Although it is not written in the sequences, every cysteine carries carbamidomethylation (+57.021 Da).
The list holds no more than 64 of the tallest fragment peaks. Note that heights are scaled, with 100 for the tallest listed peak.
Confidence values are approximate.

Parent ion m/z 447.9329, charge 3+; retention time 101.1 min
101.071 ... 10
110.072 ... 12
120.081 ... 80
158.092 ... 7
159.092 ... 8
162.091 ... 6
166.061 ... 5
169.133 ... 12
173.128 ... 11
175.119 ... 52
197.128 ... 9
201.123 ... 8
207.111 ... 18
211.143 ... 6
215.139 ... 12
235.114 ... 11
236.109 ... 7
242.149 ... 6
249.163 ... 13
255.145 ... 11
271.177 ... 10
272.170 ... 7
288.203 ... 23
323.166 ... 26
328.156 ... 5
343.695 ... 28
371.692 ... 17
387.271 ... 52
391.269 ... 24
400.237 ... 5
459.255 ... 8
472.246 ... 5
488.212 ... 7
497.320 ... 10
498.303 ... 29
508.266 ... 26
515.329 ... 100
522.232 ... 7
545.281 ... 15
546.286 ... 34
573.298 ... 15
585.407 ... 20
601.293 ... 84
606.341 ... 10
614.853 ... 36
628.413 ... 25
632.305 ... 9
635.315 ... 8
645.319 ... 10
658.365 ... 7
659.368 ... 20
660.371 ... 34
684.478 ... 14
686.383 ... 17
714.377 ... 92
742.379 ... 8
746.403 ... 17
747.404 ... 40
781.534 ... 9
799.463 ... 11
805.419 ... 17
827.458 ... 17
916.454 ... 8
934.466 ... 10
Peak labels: {"y1 +R": 175.119, "y2 +L": 288.203, "y3 +V": 387.271, "y4 +Q": 515.329, "y5 +L": 628.413, "y10++": 614.853, "b2 +IS": 201.123, "b4 +RD": 472.246, "b5 +E": 601.293, "b6 +L": 714.377, "b7 +L": 827.458, "y1-NH3": 158.092, "y2-NH3": 271.177, "y4-H2O": 497.320, "y4-NH3": 498.303, "y10-NH3++": 606.341, "a2": 173.128, "a5": 573.298, "a6": 686.383, "a7": 799.463, "internal LQ": 242.149, "internal SRDE": 488.212, "imm(Q)": 101.071}
Call: ISRDELLQVLR
Est. probability: 99%
Other possibilities: none in contention
PTMs: none | Elemental formula: C58H104N18O18 | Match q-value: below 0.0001 | Protein's organism: Mus musculus | Measured neutral mass: 1340.777 Da | Residues the ladder does not order: R3-D4

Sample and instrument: Sample from Mus musculus. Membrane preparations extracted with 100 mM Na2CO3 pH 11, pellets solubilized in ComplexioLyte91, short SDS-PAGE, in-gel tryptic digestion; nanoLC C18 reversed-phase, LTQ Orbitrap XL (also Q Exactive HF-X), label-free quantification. Sample conditions: genotype: wild type; material: intestine; extract: integral membrane fraction (carbonate-extracted); time: adult. Enzymatic digestion was performed using trypsin.